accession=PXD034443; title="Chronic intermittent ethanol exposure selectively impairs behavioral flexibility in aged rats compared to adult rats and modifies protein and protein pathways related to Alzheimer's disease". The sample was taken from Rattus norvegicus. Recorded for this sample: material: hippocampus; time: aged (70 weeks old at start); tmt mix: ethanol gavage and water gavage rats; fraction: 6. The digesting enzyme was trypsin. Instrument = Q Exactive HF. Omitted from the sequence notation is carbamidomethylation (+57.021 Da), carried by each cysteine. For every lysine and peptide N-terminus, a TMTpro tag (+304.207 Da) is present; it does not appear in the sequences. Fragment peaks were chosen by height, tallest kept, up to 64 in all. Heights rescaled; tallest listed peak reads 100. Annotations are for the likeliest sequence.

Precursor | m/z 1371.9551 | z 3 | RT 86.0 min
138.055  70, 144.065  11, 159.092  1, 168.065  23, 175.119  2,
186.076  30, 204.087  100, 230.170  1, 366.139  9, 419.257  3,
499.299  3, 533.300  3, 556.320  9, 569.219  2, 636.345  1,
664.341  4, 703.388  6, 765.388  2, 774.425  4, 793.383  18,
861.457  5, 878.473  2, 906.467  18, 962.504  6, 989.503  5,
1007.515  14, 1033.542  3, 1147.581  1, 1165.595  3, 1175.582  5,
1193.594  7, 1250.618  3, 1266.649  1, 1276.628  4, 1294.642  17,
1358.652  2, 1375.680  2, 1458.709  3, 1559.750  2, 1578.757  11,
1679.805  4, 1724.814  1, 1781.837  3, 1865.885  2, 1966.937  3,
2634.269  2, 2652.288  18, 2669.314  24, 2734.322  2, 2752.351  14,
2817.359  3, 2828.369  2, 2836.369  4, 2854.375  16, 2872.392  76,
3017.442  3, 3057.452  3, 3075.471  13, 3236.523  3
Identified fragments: 175.119: y1, 499.299: y4, 556.320: y5, 703.388: y6, 774.425: y7, 861.457: y8, 962.504: y9, 1033.542: y10, 1147.581: y11, 1375.680: y13, 419.257: b1, 533.300: b2, 664.341: b3, 793.383: b4, 906.467: b5, 1007.515: b6, 1193.594: b7, 1294.642: b8, 1966.937: b15, 1358.652: y13-NH3, 1458.709: y14-H2O, 989.503: b6-H2O, 1175.582: b7-H2O, 1276.628: b8-H2O, 636.345: a3, 765.388: a4, 878.473: a5, 1165.595: a7, 1266.649: a8, 138.055: oxonium HexNAc fragment, 144.065: oxonium HexNAc fragment, 168.065: oxonium HexNAc-2H2O, 186.076: oxonium HexNAc-H2O, 204.087: oxonium HexNAc, 366.139: oxonium HexHexNAc, 2669.314: Y0, 2872.392: Y1, 3075.471: Y2, 159.092: imm. W
Call: NNMEITWTPMNATSAFGPNLR plus an N-glycan near 1445 Da; its composition is open (fairly high)
Neutral mass: 4112.843 Da